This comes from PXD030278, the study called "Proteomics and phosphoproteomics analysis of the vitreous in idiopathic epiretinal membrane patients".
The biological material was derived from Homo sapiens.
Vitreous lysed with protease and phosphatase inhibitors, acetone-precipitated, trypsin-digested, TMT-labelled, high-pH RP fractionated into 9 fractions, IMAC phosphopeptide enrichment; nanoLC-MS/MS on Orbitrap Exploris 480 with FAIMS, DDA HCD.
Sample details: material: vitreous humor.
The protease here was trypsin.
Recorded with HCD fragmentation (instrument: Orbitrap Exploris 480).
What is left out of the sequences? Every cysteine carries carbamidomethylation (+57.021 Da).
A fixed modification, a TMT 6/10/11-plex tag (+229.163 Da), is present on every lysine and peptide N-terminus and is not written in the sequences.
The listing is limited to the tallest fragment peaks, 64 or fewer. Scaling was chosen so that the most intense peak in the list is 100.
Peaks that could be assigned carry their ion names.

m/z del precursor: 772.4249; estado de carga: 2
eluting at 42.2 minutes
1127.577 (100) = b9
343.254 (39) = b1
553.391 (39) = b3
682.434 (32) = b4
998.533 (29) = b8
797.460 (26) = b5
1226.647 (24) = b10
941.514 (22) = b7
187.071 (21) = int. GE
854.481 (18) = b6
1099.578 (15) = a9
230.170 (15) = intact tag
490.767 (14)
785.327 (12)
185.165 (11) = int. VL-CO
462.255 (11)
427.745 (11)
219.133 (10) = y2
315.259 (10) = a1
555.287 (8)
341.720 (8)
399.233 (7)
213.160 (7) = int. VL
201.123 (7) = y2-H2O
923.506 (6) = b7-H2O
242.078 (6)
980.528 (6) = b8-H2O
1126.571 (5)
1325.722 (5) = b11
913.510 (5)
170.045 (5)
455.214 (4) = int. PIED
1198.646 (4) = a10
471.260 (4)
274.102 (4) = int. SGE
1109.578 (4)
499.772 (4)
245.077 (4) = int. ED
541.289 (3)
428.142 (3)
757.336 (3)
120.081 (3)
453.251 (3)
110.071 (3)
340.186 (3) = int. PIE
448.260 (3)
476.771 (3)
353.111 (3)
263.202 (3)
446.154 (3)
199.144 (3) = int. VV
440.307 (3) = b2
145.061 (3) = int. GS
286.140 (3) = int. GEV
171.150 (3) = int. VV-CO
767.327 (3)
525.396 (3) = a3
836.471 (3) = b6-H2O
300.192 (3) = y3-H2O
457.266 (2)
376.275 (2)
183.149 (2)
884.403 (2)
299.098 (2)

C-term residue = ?
Residue: serine (S).

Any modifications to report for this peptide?
No, nothing to report.

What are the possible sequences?
IPIEDGSGEVVLS [confident, 99%]

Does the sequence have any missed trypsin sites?
No missed cleavages.

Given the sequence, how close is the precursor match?
We calculate m/z 772.4245, so the error is +0.6 ppm.